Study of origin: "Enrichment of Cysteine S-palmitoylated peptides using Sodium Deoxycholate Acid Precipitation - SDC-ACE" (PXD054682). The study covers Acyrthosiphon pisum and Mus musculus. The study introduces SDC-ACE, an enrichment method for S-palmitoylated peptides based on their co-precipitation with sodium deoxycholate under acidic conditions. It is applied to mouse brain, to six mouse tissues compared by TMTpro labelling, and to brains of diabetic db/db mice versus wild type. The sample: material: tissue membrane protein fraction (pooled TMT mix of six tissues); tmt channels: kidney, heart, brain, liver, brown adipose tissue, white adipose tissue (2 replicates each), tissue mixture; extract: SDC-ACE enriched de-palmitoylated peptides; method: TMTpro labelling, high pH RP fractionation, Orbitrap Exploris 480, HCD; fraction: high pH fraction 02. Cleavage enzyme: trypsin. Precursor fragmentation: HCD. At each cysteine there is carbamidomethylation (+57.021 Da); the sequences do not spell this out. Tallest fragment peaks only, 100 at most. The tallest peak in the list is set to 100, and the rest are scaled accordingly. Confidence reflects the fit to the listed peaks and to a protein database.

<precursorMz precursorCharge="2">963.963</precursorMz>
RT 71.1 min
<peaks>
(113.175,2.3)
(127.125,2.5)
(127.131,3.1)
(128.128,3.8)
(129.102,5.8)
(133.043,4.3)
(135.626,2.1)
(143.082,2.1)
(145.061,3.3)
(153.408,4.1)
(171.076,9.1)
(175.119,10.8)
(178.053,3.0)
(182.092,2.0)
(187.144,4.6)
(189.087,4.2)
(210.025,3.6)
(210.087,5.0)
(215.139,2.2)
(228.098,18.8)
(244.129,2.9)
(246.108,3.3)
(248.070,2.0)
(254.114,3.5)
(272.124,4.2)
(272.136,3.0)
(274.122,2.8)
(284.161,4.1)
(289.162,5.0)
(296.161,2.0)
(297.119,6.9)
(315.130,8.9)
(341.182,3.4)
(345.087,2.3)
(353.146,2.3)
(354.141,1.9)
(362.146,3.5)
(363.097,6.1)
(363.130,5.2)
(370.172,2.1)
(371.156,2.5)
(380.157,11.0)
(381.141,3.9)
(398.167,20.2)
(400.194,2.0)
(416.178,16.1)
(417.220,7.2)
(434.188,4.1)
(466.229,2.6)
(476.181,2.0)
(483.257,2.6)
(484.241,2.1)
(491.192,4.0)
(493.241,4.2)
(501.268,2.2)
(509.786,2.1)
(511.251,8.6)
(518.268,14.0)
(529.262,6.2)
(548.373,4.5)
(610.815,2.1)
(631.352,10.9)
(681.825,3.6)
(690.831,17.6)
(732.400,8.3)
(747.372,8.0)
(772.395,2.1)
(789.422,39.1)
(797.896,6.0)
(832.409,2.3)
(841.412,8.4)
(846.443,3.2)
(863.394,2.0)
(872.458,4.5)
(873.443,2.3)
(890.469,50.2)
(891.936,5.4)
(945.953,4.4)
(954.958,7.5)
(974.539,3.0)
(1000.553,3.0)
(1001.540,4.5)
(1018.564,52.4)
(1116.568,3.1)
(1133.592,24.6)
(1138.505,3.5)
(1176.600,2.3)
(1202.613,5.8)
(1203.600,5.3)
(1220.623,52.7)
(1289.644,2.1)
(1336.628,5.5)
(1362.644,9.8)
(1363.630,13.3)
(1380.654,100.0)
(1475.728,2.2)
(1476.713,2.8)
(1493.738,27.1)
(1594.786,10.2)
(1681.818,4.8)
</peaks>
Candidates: {"GSTSTICSDKTGTLTQNR": 0.99}
Molecular formula: C75H131N25O32S; Calculated mass: 1925.9113 Da; Share of listed intensity explained: 80%; Measured neutral mass: 1925.911 Da; Cleavage: one end was not made by the enzyme; Residues the ladder does not order: G1-S2
Peaks accounted for: 133.043 [immonium C(cam)], 145.061 [b2], 171.076 [internal ST-H2O], 175.119 [y1], 187.144 [internal TI-CO], 189.087 [internal ST], 215.139 [internal TI], 228.098 [b3-H2O], 244.129 [internal DK], 246.108 [b3], 248.070 [internal CS], 272.136 [y2-NH3], 274.122 [internal IC], 289.162 [y2], 315.130 [b4-H2O], 345.087 [internal CSD-H2O], 363.097 [internal CSD], 400.194 [y3-NH3], 416.178 [b5-H2O], 417.220 [y3], 434.188 [b5], 476.181 [internal ICSD], 491.192 [internal CSDK], 501.268 [y9-NH3^2], 509.786 [y9^2], 518.268 [y4], 529.262 [b6-H2O], 610.815 [y11^2], 631.352 [y5], 681.825 [y12-H2O^2], 690.831 [y12^2], 732.400 [y6], 747.372 [y13^2], 772.395 [y7-NH3], 789.422 [y7], 797.896 [y14^2], 832.409 [y15-H2O^2], 841.412 [y15^2], 872.458 [y8-H2O], 873.443 [y8-NH3], 890.469 [y8], 891.936 [y16^2], 954.958 [parent-H2O^2], 1000.553 [y9-H2O], 1001.540 [y9-NH3], 1018.564 [y9], 1116.568 [y10-NH3], 1133.592 [y10], 1138.505 [b11], 1202.613 [y11-H2O], 1203.600 [y11-NH3], 1220.623 [y11], 1362.644 [y12-H2O], 1363.630 [y12-NH3], 1380.654 [y12], 1475.728 [y13-H2O], 1476.713 [y13-NH3], 1493.738 [y13], 1594.786 [y14], 1681.818 [y15]